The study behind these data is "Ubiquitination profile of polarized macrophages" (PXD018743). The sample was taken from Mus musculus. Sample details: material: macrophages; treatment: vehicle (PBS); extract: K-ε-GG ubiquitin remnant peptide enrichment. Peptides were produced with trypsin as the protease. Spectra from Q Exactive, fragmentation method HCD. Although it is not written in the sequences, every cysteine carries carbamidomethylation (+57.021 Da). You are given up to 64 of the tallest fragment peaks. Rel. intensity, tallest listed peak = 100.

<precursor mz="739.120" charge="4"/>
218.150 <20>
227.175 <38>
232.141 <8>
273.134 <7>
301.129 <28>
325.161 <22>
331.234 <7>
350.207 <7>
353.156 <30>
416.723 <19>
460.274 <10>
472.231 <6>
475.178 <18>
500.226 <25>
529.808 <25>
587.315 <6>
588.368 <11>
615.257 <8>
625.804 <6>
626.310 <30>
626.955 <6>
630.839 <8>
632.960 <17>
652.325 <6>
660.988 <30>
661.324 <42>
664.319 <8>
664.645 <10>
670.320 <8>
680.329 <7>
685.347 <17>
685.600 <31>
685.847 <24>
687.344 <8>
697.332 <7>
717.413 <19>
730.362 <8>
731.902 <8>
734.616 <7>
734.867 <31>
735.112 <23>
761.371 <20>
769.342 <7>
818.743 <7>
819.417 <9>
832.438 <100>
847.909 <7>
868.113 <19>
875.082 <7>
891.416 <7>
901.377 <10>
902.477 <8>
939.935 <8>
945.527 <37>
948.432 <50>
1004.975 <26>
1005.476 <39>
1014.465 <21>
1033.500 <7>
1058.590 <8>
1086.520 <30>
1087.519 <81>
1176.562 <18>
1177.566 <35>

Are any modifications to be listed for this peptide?
Yes, as follows: a diglycine remnant of ubiquitin on K12.

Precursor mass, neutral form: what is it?
It is 2952.451 Da, since (m/z − 1.00728) × 4 gives that value.

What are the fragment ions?
218.150: y2 +AK, 331.234: y3 +I, 460.274: y4 +E, 588.368: y5 +K, 717.413: y6 +E, 832.438: y7 +D, 416.723: y7^2+, 945.527: y8 +L, 529.808: y9^2+ +L, 587.315: y10^2+ +D, 630.839: y11^2+ +S, 818.743: y21^3+, 685.347: y23^4+ +HF, 353.156: b4, 500.226: b5 +F, 615.257: b6 +D, 901.377: b9 +ATN, 1014.465: b10 +L, 697.332: b12^2+ +HK(+114.04), 761.371: b13^2+ +Q, 948.432: b17^2+, 1004.975: b18^2+ +L, 670.320: b18^3+, 875.082: b23^3+, 350.207: y6-H2O^2+, 325.161: a4, 472.231: a5, 734.616: p-H2O^4+, 734.867: p-NH3^4+, 227.175: internal LL, 685.600: y23^4+ isotope, 685.847: y23^4+ 2nd isotope, 735.112: p-NH3^4+ isotope, 1005.476: b18^2+ isotope

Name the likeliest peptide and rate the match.
SGAHFDATNLHK(+114.04)QTASDLLDEKEIAK
Certainty: confident
Not ruled out: none